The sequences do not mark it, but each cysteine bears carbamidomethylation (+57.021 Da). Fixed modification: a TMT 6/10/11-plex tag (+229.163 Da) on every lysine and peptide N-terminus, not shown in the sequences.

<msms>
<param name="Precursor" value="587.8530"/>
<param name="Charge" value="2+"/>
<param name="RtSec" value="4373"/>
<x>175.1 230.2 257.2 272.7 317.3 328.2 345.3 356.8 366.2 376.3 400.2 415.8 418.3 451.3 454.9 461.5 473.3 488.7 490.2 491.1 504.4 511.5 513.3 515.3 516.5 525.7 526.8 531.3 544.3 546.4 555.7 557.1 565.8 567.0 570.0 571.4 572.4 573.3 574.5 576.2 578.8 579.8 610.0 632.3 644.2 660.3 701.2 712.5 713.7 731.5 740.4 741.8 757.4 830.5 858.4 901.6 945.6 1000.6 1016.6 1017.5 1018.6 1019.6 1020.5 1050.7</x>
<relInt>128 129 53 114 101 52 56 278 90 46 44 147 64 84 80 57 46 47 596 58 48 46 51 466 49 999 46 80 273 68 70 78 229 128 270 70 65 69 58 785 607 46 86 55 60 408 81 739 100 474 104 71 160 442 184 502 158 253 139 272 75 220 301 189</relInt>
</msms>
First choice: STLEAVAVR (0.99)
Modifications: only the fixed ones | Precursor mass error: -0.5 ppm | Bonds covered: 8 of 8 | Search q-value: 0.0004 | Taxon: Paratrimastix pyriformis | Measured neutral mass: 1173.691 Da
Fragment assignments: {"175.1": "y1", "345.3": "y3", "515.3": "y5", "757.4": "y7", "858.4": "y8", "317.3": "b1", "418.3": "b2", "531.3": "b3", "660.3": "b4", "731.5": "b5", "830.5": "b6", "901.6": "b7", "1000.6": "b8", "257.2": "y2-NH3", "328.2": "y3-NH3", "740.4": "y7-NH3", "400.2": "b2-H2O", "513.3": "b3-H2O", "632.3": "a4", "578.8": "p-H2O(2+)", "516.5": "y5 M+1"}

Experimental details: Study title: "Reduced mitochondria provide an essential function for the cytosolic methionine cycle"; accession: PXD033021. Sample organism: Paratrimastix pyriformis. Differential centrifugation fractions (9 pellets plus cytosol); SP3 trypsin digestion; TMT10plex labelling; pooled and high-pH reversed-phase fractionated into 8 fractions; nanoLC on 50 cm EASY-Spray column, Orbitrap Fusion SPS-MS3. Sample details: material: cells; tmt channels: differential centrifugation subcellular fractions (LOPIT). The protease here was trypsin. Note that the data were acquired on Orbitrap Fusion with CID fragmentation. Low-resolution MS/MS; allow 0.5 m/z on fragment masses.